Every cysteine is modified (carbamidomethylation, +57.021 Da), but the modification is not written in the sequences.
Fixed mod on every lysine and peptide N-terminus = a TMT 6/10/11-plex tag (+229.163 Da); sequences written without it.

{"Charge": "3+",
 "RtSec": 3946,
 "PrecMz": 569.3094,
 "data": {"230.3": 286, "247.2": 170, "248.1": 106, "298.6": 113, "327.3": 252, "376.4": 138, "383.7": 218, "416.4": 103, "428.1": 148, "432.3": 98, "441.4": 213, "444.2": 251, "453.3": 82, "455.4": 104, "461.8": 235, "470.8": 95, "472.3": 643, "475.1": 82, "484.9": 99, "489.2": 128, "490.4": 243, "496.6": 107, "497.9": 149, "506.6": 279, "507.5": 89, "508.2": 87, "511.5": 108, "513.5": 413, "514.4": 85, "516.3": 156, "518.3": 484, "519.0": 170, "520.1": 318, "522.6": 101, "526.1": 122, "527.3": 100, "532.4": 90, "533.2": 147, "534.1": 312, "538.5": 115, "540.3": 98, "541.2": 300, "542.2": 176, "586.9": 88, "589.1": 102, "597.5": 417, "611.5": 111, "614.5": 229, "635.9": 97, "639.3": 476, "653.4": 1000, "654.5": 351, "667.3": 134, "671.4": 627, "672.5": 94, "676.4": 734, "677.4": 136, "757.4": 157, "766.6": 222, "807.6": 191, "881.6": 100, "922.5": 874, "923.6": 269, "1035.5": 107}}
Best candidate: FLGEMDLGTPLQR - confident, 99%
Elemental formula: C73[13C]4H125N18[15N]O22S; Bonds covered: 8 of 12; Precursor neutral mass: 1704.906 Da
Fragment ions:
m/z 416.4: y3
m/z 461.8: b6++
m/z 472.3: b2-H2O
m/z 490.4: b2
m/z 513.5: y4
m/z 514.4: y4 isotope
m/z 518.3: b7++
m/z 597.5: b9++
m/z 614.5: y5
m/z 671.4: y6
m/z 672.5: y6 isotope
m/z 676.4: b4
m/z 677.4: b4 isotope
m/z 766.6: b12++ or y7-H2O
m/z 807.6: b5
m/z 922.5: b6
m/z 923.6: b6 isotope
m/z 1035.5: b7

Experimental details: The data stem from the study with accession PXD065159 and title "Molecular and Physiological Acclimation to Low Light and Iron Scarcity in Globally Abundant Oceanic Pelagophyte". Derived from Pelagomonas calceolata. Experimental condition: strain: CCMP1756; material: cells; medium: Aquil synthetic seawater; mixed conditions: iron replete, deplete and resupply at high and low light, day and night, plus pooled reference; fraction: 3. Protein digestion was performed with trypsin. Setup: LTQ Orbitrap Velos, CID. MS2 resolution: low (0.5 m/z tolerance).